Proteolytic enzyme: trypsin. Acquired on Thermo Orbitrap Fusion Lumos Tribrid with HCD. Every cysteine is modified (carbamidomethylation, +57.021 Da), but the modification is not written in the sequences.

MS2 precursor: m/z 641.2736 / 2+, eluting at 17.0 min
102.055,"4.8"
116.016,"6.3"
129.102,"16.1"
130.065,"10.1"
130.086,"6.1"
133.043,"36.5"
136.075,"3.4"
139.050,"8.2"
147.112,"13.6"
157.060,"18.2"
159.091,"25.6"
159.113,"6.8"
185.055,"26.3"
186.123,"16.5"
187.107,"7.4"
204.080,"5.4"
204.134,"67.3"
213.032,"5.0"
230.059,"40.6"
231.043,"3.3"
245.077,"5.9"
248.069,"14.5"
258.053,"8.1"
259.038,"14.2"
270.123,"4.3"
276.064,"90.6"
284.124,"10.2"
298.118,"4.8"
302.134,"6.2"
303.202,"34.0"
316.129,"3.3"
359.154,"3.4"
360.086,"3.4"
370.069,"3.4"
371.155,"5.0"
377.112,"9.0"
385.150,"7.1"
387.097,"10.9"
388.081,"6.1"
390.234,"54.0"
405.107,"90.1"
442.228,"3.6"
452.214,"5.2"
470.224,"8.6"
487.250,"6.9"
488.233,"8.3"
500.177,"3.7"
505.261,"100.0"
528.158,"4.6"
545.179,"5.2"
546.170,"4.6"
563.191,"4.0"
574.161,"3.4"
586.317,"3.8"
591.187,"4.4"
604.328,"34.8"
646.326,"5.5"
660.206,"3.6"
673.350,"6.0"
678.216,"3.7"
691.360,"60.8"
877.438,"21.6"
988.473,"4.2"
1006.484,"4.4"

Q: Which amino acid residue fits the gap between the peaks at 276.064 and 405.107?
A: The residue matching the gap of 129.043 is glutamate (E), residue mass 129.043.

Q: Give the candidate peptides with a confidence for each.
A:
* CDEWSVN(deam)SVGK - near certain, 99%

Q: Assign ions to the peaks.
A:
147.11,y1
204.13,y2
303.20,y3
390.23,y4
505.26,y5
604.33,y6
691.36,y7
877.44,y8
1006.48,y9
276.06,b2
405.11,b3
591.19,b4
678.22,b5
129.10,y1-H2O
130.09,y1-NH3
186.12,y2-H2O
187.11,y2-NH3
487.25,y5-H2O
488.23,y5-NH3
586.32,y6-H2O
673.35,y7-H2O
988.47,y9-H2O
258.05,b2-H2O
387.10,b3-H2O
660.21,b5-H2O
133.04,a1
248.07,a2
377.11,a3
563.19,a4
245.08,internal DE
284.12,internal SVN(deam)-H2O
298.12,internal EW-H2O
302.13,internal SVN(deam)
316.13,internal EW
359.15,internal N(deam)SVG
102.06,immonium E
159.09,immonium W

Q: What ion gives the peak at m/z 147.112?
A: m/z 147.112 is y1: the last residue (K), charge 1+.

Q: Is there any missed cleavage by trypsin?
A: No missed cleavages.

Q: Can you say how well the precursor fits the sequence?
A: m/z (calc) = 641.2744; error = -1.3 ppm.